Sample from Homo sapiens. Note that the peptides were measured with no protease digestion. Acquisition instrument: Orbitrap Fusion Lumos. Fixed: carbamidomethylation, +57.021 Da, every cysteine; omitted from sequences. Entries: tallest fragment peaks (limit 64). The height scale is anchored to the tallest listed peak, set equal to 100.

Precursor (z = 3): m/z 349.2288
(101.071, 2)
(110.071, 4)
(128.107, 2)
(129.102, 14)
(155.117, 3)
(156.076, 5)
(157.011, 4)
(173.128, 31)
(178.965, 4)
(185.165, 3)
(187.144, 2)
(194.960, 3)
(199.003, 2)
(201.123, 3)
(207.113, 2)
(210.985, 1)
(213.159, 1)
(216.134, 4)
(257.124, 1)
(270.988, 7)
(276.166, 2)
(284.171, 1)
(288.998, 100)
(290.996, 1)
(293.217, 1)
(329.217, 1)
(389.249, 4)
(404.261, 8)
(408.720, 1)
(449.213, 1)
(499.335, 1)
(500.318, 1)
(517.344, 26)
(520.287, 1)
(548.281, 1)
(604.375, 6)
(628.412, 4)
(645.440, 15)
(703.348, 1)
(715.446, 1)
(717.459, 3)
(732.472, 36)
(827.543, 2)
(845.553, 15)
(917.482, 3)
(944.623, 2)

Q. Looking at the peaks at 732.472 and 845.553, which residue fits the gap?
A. A residue mass of 113.084, that of leucine or isoleucine (L/I), matches the observed gap of 113.081.

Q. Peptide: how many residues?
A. 9 amino acid residues.

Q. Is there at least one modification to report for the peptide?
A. No modification to report.

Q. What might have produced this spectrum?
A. TVLSKLTRK [confident, 98%]

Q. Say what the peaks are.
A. {"y3": 404.26, "y4": 517.34, "y5": 645.44, "y6": 732.47, "y7": 845.55, "y8": 944.62, "b2": 201.12, "y1-H2O": 129.10, "y4-H2O": 499.34, "y4-NH3": 500.32, "y5-NH3": 628.41, "y6-NH3": 715.45, "y7-H2O": 827.54, "a2": 173.13, "internal VL-CO": 185.17, "internal VL": 213.16, "internal SK": 216.13, "internal LSK": 329.22}

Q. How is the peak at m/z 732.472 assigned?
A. m/z 732.472 is identified as y6, representing the last 6 residues (SKLTRK), charge 1+.

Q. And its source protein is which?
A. Mid1-interacting protein 1 (MID1IP1, Q9NPA3), residues 156 to 164.

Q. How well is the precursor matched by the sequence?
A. m/z (calc) = 349.2291; error = -0.9 ppm.

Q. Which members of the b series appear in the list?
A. b2.